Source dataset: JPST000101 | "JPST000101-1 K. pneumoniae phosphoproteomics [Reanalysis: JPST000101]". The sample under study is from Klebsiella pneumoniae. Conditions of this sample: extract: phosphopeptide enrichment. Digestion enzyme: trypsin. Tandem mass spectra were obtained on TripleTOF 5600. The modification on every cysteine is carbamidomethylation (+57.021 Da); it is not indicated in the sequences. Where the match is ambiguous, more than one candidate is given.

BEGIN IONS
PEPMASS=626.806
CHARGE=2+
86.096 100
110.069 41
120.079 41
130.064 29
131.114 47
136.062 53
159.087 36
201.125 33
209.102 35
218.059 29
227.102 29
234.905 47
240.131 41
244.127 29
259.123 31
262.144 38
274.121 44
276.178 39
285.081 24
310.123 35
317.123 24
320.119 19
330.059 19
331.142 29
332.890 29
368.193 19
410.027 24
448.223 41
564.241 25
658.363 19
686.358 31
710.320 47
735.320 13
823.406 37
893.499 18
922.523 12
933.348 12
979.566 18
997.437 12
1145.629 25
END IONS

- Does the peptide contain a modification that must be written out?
  None to report.

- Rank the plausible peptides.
  * LCGVIFDWDK (secure, 99%)

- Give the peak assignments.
  86.096 imm. L/I; 120.079 imm. F; 244.127 y2-H2O; 262.144 y2; 274.121 b2; 331.142 b3; 448.223 y3; 710.320 y5; 823.406 y6

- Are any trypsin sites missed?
  No, none.

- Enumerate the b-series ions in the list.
  b2 and b3.